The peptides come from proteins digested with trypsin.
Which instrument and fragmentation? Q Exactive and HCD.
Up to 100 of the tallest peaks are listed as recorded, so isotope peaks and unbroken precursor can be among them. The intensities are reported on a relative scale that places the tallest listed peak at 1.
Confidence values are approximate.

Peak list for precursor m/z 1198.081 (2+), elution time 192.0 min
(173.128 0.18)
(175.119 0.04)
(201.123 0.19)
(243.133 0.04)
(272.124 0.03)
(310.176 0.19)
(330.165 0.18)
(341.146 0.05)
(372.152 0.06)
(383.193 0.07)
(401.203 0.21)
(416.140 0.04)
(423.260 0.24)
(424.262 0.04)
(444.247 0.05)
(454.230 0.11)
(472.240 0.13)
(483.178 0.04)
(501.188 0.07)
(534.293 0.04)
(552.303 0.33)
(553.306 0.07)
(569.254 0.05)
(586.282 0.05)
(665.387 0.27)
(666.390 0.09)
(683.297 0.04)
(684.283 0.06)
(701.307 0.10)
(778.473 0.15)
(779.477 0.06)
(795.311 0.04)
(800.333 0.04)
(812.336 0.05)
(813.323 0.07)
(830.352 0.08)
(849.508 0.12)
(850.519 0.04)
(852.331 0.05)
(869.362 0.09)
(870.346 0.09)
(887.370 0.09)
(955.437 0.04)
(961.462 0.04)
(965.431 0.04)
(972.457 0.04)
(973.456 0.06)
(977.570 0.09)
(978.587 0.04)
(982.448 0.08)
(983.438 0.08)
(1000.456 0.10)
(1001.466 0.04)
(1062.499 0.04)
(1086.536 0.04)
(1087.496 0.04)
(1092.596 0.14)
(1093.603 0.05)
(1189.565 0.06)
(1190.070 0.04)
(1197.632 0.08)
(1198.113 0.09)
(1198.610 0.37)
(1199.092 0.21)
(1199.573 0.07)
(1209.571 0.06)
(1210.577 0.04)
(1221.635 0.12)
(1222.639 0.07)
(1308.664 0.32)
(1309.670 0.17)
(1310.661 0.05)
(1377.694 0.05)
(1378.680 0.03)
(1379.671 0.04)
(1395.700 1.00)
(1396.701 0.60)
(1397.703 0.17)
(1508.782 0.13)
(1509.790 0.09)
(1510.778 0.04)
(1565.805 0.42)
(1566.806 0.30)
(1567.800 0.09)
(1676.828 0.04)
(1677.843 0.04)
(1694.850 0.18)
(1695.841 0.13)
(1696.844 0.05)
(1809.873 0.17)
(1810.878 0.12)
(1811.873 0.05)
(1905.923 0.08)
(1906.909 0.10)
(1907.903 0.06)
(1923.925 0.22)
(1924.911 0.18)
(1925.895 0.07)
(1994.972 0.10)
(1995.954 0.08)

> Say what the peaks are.
y12 at 1395.700; y12 isotope at 1396.701; y14 at 1565.805; y4 at 552.303; y11 at 1308.664; y14 isotope at 1566.806; y5 at 665.387; y3 at 423.260; y2 at 310.176; b2 at 201.123; a2 at 173.128; y15 at 1694.850; y12 2nd isotope at 1397.703; y11 isotope at 1309.670; y6 at 778.473; y9 at 1092.596; y15 isotope at 1695.841; y13 at 1508.782; y10 at 1221.635; y7 at 849.508; b10 at 1000.456; b7 at 701.307; b9 at 887.370; y8 at 977.570; y13 isotope at 1509.790; b9-H2O at 869.362; y14 2nd isotope at 1567.800; y5 isotope at 666.390; b9-NH3 at 870.346; b10-NH3 at 983.438; b8 at 830.352; b10-H2O at 982.448; y10 isotope at 1222.639; y4 isotope at 553.306; b8-NH3 at 813.323; b7-NH3 at 684.283; int(DAAN) at 372.152; prec-NH3++ at 1189.565; y6 isotope at 779.477; b8-H2O at 812.336; y9 isotope at 1093.603; y15 2nd isotope at 1696.844; y12-H2O at 1377.694; y3 isotope at 424.262; a10 at 972.457; prec-NH3++ isotope at 1190.070; b10 isotope at 1001.466; y4-H2O at 534.293; y7 isotope at 850.519; y15-H2O at 1676.828; b11 at 1087.496; b7-H2O at 683.297; y15-H2O isotope at 1677.843; int(LE) at 243.133; y12-NH3 at 1378.680

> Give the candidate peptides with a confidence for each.
#1 SIDAANEEGISSEDQALLELYK [high, 99%]

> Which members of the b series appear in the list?
b2, b7, b8, b9, b10 and b11.

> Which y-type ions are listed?
y2, y3, y4, y5, y6, y7, y8, y9, y10, y11, y12, y13, y14 and y15.

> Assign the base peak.
For m/z 1395.700, the assignment is y12: the last 12 residues (SSEDQALLELYK), charge 1+.